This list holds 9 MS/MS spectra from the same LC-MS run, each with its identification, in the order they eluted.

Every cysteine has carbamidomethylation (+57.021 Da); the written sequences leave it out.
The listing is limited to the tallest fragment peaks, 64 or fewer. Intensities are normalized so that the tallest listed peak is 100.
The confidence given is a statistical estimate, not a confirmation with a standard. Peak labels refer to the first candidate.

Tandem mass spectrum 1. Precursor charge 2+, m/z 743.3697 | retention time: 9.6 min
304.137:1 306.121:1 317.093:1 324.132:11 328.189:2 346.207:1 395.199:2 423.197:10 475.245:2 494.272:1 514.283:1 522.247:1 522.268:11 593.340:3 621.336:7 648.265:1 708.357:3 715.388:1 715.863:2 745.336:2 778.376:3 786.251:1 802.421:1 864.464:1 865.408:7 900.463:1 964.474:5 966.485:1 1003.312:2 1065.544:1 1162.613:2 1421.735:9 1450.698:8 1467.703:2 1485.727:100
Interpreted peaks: y3+ = 346.207; y4+ = 475.245; y7+ = 778.376; y8+ = 865.408; y9+ = 964.474; y11+ = 1162.613; b3+ = 324.132; b4+ = 423.197; b5+ = 522.268; b6+ = 621.336; b7+ = 708.357; b9+ = 864.464; b3-H2O+ = 306.121; a5+ = 494.272; a6+ = 593.340; parent+ = 1485.727; int(EVV) = 328.189
Interpretation: GHEVVVSGVM[+15.9949]EQAK (prob. 99%)
Bond coverage: 8 of 13

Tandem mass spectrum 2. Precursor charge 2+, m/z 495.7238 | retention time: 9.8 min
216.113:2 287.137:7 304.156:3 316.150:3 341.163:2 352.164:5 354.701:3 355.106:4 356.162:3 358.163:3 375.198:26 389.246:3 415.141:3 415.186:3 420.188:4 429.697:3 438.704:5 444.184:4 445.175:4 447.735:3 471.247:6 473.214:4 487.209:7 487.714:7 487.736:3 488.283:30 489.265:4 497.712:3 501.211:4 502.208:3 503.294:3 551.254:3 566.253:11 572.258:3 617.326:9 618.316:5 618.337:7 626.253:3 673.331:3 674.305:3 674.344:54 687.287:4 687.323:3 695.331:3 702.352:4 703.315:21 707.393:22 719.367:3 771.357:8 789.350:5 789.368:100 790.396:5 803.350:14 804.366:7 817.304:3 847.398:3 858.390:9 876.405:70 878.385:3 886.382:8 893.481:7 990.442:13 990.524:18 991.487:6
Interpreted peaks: y2+ = 304.156; y4+ = 566.253; y5+ = 703.315; y5++ = 352.164; y6+ = 804.366; b4+ = 572.258; b5+ = 687.287; y2-NH3+ = 287.137; parent-NH3++ = 487.209; parent+ = 990.442; parent-NH3++ iso1 = 487.714
Interpretation: WTHFDER (prob. 90%)
Bond coverage: 5 of 6

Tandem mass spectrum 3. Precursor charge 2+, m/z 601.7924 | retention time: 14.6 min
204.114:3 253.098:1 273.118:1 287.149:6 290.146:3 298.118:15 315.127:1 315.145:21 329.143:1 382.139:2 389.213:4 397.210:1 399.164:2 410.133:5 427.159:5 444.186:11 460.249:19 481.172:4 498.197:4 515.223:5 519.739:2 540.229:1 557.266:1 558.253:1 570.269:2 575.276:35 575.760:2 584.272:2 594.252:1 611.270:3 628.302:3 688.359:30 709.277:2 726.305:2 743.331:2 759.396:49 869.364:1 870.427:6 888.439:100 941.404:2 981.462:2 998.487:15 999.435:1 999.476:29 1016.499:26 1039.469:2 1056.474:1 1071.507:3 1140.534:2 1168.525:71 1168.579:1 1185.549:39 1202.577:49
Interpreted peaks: y2+ = 290.146; y3+ = 389.213; y4+ = 460.249; y5+ = 575.276; y6+ = 688.359; y7+ = 759.396; y8+ = 888.439; y9+ = 1016.499; b2+ = 315.145; b3+ = 444.186; b4+ = 515.223; b5+ = 628.302; b6+ = 743.331; y2-NH3+ = 273.118; y5-H2O+ = 557.266; y5-NH3+ = 558.253; y8-H2O+ = 870.427; y9-H2O+ = 998.487; y9-NH3+ = 999.476; b2-NH3+ = 298.118; b3-NH3+ = 427.159; b4-NH3+ = 498.197; b6-NH3+ = 726.305; a2+ = 287.149; parent+ = 1202.577; int(QEA) = 329.143
Interpretation: WQEALDAVDR (prob. 99%)
Bond coverage: 8 of 9

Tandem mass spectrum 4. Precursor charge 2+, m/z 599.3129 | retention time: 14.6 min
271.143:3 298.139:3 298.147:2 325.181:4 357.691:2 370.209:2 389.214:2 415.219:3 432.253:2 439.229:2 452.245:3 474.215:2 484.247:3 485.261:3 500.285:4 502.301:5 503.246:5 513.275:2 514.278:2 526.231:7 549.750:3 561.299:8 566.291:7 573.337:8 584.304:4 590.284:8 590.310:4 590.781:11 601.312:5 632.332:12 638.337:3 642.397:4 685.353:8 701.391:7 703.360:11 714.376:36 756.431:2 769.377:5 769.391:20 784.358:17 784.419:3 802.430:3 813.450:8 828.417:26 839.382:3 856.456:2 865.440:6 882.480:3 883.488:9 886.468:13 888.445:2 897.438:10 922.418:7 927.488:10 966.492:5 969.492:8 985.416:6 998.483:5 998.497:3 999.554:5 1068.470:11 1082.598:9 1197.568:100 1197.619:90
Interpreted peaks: y4+ = 502.301; y6+ = 714.376; y6++ = 357.691; y7+ = 828.417; y8+ = 927.488; b3+ = 271.143; b4+ = 370.209; b5+ = 484.247; parent-H2O++ = 590.310; parent+ = 1197.619
Interpretation: GNVVNPDDIVR (prob. 90%)
Bond coverage: 4 of 10
Likely also present: VVIGQQALVDR (2+), giving y3+ = 389.214; y5+ = 573.337; y6+ = 701.391; y8+ = 886.468; y9+ = 999.554

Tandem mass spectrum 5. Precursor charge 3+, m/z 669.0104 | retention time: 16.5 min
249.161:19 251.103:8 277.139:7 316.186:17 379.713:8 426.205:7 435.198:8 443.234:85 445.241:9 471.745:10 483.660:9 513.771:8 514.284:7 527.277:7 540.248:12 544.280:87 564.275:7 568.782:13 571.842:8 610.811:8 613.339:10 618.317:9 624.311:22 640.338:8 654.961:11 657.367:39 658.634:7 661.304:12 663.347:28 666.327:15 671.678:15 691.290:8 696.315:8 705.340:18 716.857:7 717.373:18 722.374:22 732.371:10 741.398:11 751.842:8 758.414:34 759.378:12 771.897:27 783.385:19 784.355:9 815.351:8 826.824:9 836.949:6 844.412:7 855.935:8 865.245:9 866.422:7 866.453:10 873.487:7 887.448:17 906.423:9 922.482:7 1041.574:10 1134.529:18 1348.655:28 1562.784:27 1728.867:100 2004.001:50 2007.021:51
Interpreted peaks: y4+ = 443.234; y5+ = 544.280; y6+ = 657.367; y7+ = 758.414; y7++ = 379.713; y14++ = 771.897; y16+ = 1728.867; b6+ = 705.340; b10+ = 1134.529; b11++ = 624.311; b12+ = 1348.655; b14+ = 1562.784; y4-NH3+ = 426.205; y6-NH3+ = 640.338; y7-NH3+ = 741.398; y16-H2O++ = 855.935; b12-NH3++ = 666.327; b13-H2O++ = 722.374; a2+ = 249.161; int(TLT) = 316.186
Interpretation: YLGEEIKGDEITLTPGNR (prob. 90%)
Bond coverage: 8 of 17

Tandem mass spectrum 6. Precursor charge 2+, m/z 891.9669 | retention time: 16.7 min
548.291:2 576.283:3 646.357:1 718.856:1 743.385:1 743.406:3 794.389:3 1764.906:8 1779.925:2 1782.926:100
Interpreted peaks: y6+ = 646.357; y7+ = 743.406; b5+ = 576.283; b7+ = 794.389; b13++ = 718.856; a5+ = 548.291; parent+ = 1782.926
Interpretation: HTSHLFAVFPGNQISK (prob. 90%)
Bond coverage: 5 of 15

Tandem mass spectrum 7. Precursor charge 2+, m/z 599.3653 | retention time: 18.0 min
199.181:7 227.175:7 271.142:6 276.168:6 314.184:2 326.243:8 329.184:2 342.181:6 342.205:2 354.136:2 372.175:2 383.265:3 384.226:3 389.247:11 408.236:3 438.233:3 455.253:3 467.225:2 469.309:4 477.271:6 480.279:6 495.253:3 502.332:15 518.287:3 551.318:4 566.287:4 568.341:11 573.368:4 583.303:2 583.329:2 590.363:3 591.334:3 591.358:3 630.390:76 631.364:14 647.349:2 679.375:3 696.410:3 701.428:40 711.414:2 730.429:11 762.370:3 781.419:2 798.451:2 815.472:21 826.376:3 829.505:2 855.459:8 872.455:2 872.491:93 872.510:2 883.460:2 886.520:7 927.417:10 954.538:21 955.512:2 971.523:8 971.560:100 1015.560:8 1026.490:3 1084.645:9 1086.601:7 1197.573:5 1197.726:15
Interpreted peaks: y2+ = 276.168; y3+ = 389.247; y4+ = 502.332; y5+ = 573.368; y6+ = 630.390; y7+ = 701.428; y8+ = 815.472; y8++ = 408.236; y9+ = 872.491; y10+ = 971.560; y11+ = 1084.645; b2+ = 227.175; b3+ = 326.243; b4+ = 383.265; b6+ = 568.341; b8+ = 696.410; y8-NH3+ = 798.451; y9-NH3+ = 855.459; y10-NH3+ = 954.538; b5-NH3+ = 480.279; b6-NH3+ = 551.318; b8-NH3+ = 679.375; a2+ = 199.181; parent-H2O++ = 590.363; parent+ = 1197.726; int(IVGN) = 384.226
Interpretation: LIVGNAGALITR (prob. 99%)
Bond coverage: 10 of 11
Likely also present: IAEGVVIELEK (2+), giving y5+ = 631.364; y6+ = 730.429; y7+ = 829.505; y8+ = 886.520; y9+ = 1015.560; y10+ = 1086.601

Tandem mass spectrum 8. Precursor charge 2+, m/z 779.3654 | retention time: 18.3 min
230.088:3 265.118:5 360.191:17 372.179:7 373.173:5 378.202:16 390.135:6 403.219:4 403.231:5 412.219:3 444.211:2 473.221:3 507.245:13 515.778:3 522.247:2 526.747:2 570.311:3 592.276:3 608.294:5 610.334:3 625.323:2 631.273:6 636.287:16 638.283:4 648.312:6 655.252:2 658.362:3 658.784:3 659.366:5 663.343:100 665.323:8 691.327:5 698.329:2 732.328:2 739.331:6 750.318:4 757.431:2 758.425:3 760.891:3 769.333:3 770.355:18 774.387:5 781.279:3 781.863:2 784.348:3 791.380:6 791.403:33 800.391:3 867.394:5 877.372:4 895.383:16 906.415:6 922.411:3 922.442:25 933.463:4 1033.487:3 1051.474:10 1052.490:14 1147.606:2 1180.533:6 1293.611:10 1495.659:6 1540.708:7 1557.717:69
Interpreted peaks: y3+ = 403.231; y5+ = 663.343; y6+ = 791.403; y7+ = 922.442; y8+ = 1051.474; y9+ = 1180.533; y10+ = 1293.611; b2+ = 265.118; b3+ = 378.202; b4+ = 507.245; b5+ = 636.287; b7+ = 895.383; y6-NH3+ = 774.387; y8-H2O+ = 1033.487; b3-H2O+ = 360.191; b7-H2O+ = 877.372; a5+ = 608.294; a7+ = 867.394; parent-H2O++ = 770.355; parent+ = 1557.717; int(EEM) = 390.135; int(TLEE) = 473.221
Interpretation: YTLEEMQPYLDR (prob. 99%)
Bond coverage: 7 of 11

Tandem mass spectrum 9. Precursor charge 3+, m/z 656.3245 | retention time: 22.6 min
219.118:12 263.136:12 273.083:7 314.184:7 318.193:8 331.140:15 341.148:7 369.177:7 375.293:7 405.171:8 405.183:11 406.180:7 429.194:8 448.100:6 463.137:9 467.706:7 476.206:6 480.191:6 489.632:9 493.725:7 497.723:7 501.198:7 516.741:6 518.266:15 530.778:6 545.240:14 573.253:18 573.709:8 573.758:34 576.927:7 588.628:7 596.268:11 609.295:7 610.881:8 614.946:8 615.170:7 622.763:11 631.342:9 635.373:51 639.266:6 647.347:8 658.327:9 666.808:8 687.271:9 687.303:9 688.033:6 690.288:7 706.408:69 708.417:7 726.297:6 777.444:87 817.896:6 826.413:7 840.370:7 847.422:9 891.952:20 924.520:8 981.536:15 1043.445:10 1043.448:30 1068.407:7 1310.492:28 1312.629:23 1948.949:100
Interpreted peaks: y5+ = 635.373; y5++ = 318.193; y6+ = 706.408; y7+ = 777.444; y8+ = 924.520; y9+ = 981.536; b6+ = 687.303; b9++ = 493.725; b10+ = 1043.448; b13++ = 666.808; b4-H2O+ = 369.177; b12-NH3++ = 622.763
Interpretation: DALSHYQGNGFAAFDILK (prob. 90%)
Bond coverage: 6 of 17

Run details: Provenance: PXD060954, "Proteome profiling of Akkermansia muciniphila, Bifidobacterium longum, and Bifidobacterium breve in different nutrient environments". The sample material stems from Akkermansia muciniphila ATCC BAA-835. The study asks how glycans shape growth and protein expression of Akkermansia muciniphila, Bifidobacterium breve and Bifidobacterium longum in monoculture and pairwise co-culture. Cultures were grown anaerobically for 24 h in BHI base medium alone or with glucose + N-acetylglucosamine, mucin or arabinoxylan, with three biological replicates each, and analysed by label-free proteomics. Sample details: strain: ATCC BAA-835; treatment: monoculture; medium: BHI base medium; material: cell pellet; time: 24 h. The proteins were cleaved with trypsin. The experiment used timsTOF Pro as its mass spectrometer.